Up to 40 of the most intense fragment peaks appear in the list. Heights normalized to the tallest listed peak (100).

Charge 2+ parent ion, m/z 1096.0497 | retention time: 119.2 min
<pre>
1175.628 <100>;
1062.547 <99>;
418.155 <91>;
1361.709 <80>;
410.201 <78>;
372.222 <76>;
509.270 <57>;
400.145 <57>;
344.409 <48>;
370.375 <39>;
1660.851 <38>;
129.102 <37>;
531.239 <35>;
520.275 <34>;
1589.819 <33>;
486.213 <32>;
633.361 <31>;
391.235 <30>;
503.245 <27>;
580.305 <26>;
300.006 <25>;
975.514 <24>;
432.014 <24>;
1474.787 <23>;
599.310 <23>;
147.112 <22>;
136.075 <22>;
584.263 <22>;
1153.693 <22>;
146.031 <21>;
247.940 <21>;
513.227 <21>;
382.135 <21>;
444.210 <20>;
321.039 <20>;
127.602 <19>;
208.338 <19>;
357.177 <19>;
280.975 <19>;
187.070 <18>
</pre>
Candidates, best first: unknown
Observed mass: 2190.085 Da

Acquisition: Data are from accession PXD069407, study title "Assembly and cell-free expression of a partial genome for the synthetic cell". Sample conditions: material: cell-free expression reaction (PURE system); time: 16 h at 37 °C; extract: tryptic digest. Protease used: trypsin. Acquired on Q Exactive.